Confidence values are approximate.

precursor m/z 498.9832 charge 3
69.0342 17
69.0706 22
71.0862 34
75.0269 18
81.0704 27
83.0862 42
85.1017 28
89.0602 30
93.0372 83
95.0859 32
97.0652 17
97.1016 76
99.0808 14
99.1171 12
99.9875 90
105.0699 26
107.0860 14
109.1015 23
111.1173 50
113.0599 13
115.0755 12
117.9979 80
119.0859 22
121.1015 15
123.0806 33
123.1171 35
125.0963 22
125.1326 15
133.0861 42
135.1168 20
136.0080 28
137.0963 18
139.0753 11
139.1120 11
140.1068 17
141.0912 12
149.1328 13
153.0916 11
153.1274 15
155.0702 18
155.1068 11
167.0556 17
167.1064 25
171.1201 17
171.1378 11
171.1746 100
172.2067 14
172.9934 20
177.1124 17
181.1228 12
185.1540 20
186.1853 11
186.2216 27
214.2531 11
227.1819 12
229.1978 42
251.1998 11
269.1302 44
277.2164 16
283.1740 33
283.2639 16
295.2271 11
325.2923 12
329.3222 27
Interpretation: VVLERGVKPLEKK (confidence 60%)
Precursor neutral mass: 1493.928 Da
Fragment matches: -

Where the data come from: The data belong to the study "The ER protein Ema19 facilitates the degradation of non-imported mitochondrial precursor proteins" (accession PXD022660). Organisms in this study: Chlamydomonas reinhardtii and Saccharomyces cerevisiae. The study asks how the ER membrane protein Ema19 affects the fate of mitochondrial precursor proteins that fail to be imported in yeast. Recorded for this sample: material: cell lysate; medium: full medium with 2% glucose; extract: GFP-Trap co-immunoprecipitation, on-bead tryptic digest. Protease for the digest: trypsin. Instrument for these spectra: Q Exactive HF. The software merged each recognised isotope cluster into one peak at charge 1.